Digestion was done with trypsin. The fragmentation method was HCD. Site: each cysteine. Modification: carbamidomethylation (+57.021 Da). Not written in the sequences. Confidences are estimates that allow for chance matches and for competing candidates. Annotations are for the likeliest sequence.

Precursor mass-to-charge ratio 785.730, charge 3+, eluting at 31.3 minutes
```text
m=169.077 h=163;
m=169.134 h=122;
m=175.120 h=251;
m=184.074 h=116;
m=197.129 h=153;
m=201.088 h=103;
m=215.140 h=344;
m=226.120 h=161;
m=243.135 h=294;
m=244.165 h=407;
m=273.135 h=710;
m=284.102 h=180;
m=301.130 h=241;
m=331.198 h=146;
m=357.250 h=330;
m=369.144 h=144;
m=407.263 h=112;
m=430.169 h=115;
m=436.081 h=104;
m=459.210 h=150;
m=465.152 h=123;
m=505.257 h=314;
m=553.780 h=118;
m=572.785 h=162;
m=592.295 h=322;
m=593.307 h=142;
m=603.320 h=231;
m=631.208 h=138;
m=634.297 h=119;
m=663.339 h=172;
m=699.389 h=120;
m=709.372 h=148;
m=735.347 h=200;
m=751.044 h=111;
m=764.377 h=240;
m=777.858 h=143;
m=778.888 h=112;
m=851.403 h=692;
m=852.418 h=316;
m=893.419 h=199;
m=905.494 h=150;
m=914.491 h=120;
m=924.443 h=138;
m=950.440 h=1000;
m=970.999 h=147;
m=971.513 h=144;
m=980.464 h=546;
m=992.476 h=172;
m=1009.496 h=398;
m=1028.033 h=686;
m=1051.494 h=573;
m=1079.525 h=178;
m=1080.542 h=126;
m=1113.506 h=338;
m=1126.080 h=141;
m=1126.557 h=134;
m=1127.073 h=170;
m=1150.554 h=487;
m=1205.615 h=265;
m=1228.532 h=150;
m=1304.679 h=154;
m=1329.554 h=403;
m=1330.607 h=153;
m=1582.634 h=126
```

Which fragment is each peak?
273.14  a2
851.40  y9
1028.03  y20^2
1051.49  y11
980.46  y10
1150.55  y12
244.17  y2
1009.50  b8
592.30  y6
505.26  y5
1205.62  b10
301.13  b2
764.38  y8
603.32  b10^2
284.10  b2-NH3
992.48  b8-NH3
663.34  y7
226.12  internal-PQ
1304.68  b11
197.13  internal-PV
971.00  y19^2
331.20  y3
169.13  internal-PV-CO
553.78  b9^2
201.09  internal-AE

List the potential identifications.
NWNNVRPQPVVAESTASSSSPK - almost certain

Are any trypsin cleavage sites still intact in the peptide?
Zero.

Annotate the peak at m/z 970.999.
The peak at m/z 970.999 is the ion y19^2, which here means the last 19 residues (NVRPQPVVAESTASSSSPK), charge 2+.

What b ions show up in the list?
b2, b8, b9, b10 and b11.

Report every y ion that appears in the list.
y2, y3, y5, y6, y7, y8, y9, y10, y11, y12, y19 and y20.